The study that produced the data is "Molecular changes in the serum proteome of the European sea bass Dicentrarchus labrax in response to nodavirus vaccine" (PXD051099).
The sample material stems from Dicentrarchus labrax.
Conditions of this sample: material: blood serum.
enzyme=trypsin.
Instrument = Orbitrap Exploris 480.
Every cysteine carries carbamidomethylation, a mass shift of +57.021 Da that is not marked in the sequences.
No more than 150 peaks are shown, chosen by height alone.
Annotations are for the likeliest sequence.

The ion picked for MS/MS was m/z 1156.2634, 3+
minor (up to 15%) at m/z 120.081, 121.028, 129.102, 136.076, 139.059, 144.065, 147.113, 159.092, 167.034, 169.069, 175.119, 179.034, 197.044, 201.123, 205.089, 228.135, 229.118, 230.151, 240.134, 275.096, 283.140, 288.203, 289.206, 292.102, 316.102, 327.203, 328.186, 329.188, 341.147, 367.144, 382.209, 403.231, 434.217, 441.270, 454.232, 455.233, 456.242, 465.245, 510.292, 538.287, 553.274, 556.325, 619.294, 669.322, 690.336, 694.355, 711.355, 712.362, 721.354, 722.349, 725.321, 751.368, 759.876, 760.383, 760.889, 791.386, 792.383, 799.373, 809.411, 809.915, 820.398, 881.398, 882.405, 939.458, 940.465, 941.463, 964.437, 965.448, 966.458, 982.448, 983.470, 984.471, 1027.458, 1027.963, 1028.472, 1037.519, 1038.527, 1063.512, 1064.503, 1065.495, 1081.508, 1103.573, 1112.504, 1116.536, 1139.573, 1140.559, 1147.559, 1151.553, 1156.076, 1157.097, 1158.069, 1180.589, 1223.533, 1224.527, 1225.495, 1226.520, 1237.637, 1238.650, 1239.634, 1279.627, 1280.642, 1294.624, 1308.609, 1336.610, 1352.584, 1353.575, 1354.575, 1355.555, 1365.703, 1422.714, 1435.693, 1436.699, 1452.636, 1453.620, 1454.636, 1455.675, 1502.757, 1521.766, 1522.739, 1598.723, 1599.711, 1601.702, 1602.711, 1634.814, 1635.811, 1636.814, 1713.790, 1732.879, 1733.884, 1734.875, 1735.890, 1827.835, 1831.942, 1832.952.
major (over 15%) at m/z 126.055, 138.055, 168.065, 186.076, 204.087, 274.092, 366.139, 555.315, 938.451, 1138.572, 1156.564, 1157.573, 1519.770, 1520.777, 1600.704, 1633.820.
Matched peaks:
- 120.081: imm F
- 175.119: y1
- 201.123: a2
- 229.118: b2
- 283.140: int(PGQ)
- 327.203: int(VLN)
- 328.186: b3
- 329.188: b3 13C
- 382.209: int(PGQV)
- 434.217: y4
- 441.270: b4
- 456.242: int(EVLN)
- 538.287: b5-NH3
- 555.315: b5
- 619.294: y6
- 690.336: y7
- 760.383: y15++
- 760.889: y15++ 13C
- 791.386: y8
- 792.383: y8 13C
- 938.451: y9
- 939.458: y9 13C
- 940.465: y9 13C2
- 941.463: y9 13C3
- 965.448: b9-H2O
- 966.458: b9-H2O 13C
- 983.470: b9
- 984.471: b9 13C
- 1037.519: y10
- 1038.527: y10 13C
- 1138.572: y11
- 1139.573: y11 13C
- 1151.553: b11
- 1237.637: y12
- 1238.650: y12 13C
- 1279.627: b12
- 1365.703: y13
- 1422.714: y14
- 1435.693: b14
- 1436.699: b14 13C
- 1502.757: y15-NH3
- 1519.770: y15
- 1520.777: y15 13C
- 1633.820: y16
- 1634.814: y16 13C
- 1635.811: y16 13C2
- 1636.814: y16 13C3
- 1732.879: y17
- 1733.884: prec++
- 1831.942: y18
- 1832.952: y18 13C
Best hit: VEVLNPDDTPAQGVTVVVNPGQVTVFTAANGMAR
Match probability: 99%
Chemical formula: C150H244N42O50S | Calculated mass: 3465.7562 Da | Cleavages seen: 23 of 33 | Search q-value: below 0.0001 | Protein's organism: Dicentrarchus labrax | Neutral mass: 3465.768 Da | Order not fixed by the main ion series: V1-E2, P6-T9, P10-A11, G13-V14, T15-V16, A29-N30, G31-A33